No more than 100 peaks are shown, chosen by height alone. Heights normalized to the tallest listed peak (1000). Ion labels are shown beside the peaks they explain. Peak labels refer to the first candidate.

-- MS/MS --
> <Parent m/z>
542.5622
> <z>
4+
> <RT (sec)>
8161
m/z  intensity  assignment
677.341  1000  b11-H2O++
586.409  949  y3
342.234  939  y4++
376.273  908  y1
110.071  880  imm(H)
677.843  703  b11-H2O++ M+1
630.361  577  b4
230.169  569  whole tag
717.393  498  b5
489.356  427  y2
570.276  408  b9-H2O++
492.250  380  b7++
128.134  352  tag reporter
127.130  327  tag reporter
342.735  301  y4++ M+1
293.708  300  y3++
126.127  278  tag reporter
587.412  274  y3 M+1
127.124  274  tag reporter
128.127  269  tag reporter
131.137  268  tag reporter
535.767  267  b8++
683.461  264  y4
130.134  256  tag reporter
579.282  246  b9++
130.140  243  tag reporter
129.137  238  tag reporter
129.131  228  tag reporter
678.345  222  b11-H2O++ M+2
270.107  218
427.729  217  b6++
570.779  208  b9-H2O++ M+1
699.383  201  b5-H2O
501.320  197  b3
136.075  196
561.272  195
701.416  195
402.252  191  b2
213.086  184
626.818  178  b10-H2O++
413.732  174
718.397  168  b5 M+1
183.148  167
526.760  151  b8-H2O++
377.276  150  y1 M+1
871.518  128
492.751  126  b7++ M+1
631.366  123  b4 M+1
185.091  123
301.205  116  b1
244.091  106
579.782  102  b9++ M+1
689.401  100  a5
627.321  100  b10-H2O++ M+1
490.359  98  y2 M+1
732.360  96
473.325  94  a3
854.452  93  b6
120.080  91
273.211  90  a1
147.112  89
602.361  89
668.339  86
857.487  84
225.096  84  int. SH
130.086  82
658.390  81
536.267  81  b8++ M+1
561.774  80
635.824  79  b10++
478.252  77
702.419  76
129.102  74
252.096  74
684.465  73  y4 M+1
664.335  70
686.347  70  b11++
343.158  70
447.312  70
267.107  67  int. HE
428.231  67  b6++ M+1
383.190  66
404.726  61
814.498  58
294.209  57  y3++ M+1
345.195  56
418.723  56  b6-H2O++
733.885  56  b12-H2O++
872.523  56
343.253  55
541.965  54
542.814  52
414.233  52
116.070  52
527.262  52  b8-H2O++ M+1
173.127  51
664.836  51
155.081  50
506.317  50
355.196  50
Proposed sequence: (tmt)-ATVESHESSLTLPPIK(tmt), 0.99
Chemical formula: C91[13C]8H165N21[15N]2O30
Calculated mass: 2166.2302 Da
Intensity explained: 81%
Backbone bonds with an ion: 15 of 15
Order not shown by the fragments: none

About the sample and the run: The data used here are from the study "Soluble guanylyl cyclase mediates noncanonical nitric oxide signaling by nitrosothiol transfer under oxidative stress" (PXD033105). Species listed for the study: Mus musculus and Rattus norvegicus. The peptides come from proteins digested with trypsin. What were the spectra measured on? Q Exactive HF.